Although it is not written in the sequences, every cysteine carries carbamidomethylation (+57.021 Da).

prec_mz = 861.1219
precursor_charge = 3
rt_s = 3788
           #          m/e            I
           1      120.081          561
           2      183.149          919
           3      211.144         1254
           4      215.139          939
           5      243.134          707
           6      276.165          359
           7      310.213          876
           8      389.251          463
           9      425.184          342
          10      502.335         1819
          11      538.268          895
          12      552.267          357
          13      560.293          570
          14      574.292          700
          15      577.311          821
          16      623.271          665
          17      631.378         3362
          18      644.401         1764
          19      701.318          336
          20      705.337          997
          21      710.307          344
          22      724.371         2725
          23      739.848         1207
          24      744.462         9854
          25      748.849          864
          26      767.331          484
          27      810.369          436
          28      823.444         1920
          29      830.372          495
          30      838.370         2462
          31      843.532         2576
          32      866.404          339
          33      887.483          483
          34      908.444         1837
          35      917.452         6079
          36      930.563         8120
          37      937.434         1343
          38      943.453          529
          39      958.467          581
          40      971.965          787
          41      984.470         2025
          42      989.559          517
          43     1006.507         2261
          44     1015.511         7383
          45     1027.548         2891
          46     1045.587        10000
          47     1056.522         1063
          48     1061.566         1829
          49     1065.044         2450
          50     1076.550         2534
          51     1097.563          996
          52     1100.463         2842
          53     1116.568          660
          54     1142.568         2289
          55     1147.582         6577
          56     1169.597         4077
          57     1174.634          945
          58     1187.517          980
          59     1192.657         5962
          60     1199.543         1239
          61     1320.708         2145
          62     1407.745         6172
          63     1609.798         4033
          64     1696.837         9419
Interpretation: LEPIVPVHSSDSGAFDSVLELLTR
Reliability: 99%
Mods: none
Chemical formula: C115H185N29O38
Error: +0.1 ppm
Intensity explained: 63%
Cleavages seen: 17 of 23
Precursor neutral mass: 2580.344 Da
Fragment assignments: 276.165 -> y2+, 389.251 -> y3+, 502.335 -> y4+, 631.378 -> y5+, 744.462 -> y6+, 843.532 -> y7+, 930.563 -> y8+, 1045.587 -> y9+, 1192.657 -> y10+, 1320.708 -> y12+, 1407.745 -> y13+, 1609.798 -> y15+, 1696.837 -> y16+, 917.452 -> y17++, 1015.511 -> y19++, 1065.044 -> y20++, 243.134 -> b2+, 908.444 -> y17-H2O++, 958.467 -> y18-NH3++, 1006.507 -> y19-H2O++, 215.139 -> a2+, 183.149 -> internal PI-CO, 211.144 -> internal PI, 310.213 -> internal PIV, 120.081 -> imm(F)

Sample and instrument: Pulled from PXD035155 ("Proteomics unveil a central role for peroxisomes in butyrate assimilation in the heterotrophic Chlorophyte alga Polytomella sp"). Organism(s): Polytomella sp. SAG 198.80. Conditions of this sample: strain: SAG 198.80; material: cells; medium: HAP medium with acetate (1 gC/L); time: exponential growth phase. For digestion, trypsin was used. Analysis was carried out on Q Exactive HF.